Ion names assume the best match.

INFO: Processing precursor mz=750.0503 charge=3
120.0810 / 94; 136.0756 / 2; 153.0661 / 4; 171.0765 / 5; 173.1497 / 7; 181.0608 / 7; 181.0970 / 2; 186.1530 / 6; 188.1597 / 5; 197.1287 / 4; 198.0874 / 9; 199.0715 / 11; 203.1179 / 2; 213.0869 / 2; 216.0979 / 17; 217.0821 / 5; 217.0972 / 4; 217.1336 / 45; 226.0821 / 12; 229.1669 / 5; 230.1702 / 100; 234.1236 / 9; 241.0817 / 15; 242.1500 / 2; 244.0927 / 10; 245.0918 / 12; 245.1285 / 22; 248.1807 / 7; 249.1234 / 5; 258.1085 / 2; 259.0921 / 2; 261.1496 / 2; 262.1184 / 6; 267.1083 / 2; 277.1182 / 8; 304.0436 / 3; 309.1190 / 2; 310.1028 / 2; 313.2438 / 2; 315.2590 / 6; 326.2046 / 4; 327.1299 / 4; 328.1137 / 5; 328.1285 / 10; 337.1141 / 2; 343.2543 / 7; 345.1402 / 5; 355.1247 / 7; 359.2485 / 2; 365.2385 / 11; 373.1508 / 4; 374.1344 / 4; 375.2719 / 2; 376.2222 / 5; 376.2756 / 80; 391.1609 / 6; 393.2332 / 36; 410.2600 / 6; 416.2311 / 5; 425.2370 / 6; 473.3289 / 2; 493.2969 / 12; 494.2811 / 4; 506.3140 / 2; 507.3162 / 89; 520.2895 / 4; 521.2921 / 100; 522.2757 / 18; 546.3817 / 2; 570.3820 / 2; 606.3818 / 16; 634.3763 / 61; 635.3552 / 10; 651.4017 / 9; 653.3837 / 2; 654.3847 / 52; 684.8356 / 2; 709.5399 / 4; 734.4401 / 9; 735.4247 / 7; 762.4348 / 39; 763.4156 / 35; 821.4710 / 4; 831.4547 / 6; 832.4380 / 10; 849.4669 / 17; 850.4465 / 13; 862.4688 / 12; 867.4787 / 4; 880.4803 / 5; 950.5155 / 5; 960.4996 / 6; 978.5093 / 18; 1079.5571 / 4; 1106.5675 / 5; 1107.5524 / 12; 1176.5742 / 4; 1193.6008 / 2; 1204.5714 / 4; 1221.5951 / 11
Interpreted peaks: 376.2756: y1 +K(tmt), 507.3162: y2 +M, 654.3847: y3 +F, 376.2222: y4²⁺ +P, 880.4803: y5 +E, 393.2332: b1 +(tmt)-Y, 521.2921: b2 +Q, 634.3763: b3 +L, 762.4348: b4 +Q, 849.4669: b5 +S, 978.5093: b6 +Q(deam), 1107.5524: b7 +E, 1221.5951: b8 +N, 359.2485: y1-NH3, 862.4688: y5-H2O, 831.4547: b5-H2O, 832.4380: b5-NH3, 960.4996: b6-H2O, 1204.5714: b8-NH3, 365.2385: a1, 493.2969: a2, 606.3818: a3, 734.4401: a4, 821.4710: a5, 950.5155: a6, 1079.5571: a7, 1193.6008: a8, 198.0874: int. QS-H2O, 199.0715: int. SQ(deam)-H2O, 216.0979: int. QS, 217.0821: int. SQ(deam), 217.1336: int. PF-CO, 226.0821: int. EN-H2O, 234.1236: int. NF-CO, 241.0817: int. Q(deam)E-H2O, 242.1500: int. QL, 244.0927: int. EN, 245.1285: int. PF, 249.1234: int. FE-CO, 259.0921: int. Q(deam)E, 262.1184: int. NF, 277.1182: int. FE, 327.1299: int. QSQ(deam)-H2O, 345.1402: int. QSQ(deam), 373.1508: int. ENF-H2O, 391.1609: int. ENF, 120.0810: Imm-F, 136.0756: Imm-Y, 230.1702: whole tag
Best candidate: (tmt)-YQLQSQ(deam)ENFEPFMK(tmt), probable
PTMs: a TMT 6/10/11-plex tag on the N-terminus, deamidation on Q6 and a TMT 6/10/11-plex tag on K14 | Molecular formula: C97[13C]8H156N20[15N]2O30S | Calculated monoisotopic mass: 2247.1288 Da | Source protein: Fatty acid-binding protein, liver (Fabp1, P12710) | Protein positions: 7-20 | Species: Mus musculus

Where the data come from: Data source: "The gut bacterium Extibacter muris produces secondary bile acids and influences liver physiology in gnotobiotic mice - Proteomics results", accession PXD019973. Origin (species): Mus musculus. Sample conditions: material: liver. Proteolytic enzyme: trypsin. MS used: Q Exactive HF.